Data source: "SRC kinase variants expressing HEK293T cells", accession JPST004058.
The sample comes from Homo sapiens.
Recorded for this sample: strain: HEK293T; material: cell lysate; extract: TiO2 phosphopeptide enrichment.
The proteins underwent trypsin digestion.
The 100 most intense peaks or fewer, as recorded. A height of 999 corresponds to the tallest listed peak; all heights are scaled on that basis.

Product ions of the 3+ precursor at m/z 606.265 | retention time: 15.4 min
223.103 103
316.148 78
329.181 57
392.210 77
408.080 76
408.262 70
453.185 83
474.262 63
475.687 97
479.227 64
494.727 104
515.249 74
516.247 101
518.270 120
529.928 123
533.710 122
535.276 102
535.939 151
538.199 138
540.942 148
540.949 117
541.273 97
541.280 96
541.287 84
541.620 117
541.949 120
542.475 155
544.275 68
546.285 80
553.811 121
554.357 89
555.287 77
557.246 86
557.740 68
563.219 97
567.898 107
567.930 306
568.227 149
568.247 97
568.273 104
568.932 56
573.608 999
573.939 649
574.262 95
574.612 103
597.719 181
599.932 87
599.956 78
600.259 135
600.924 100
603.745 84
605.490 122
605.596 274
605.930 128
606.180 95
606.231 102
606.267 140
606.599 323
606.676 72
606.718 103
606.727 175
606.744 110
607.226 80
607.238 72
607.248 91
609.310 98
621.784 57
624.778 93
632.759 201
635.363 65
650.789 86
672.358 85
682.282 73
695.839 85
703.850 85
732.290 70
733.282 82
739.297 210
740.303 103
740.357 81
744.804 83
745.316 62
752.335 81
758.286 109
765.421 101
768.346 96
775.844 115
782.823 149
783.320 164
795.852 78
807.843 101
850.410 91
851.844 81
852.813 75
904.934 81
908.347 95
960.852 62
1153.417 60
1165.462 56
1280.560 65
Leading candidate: KAEGEPQEES(ph)PLKS(ph)K
P(correct): 0.99
Theoretical neutral mass: 1815.7693 Da
Matched intensity: 21%
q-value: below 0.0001
Measured neutral mass: 1815.773 Da
Peak assignments:
- b3, 329.18
- b5, 515.25
- y5-H3PO4, 554.36
- y4, 555.29
- prec-H3PO4^3, 573.61
- prec-H3PO4^3+i, 573.94
- prec-H2O^3, 600.26
- b7, 740.36
- y12^2, 744.80
- b13^2, 752.34
- y14-H3PO4^2, 795.85
- y7-H3PO4, 850.41
- b10, 1165.46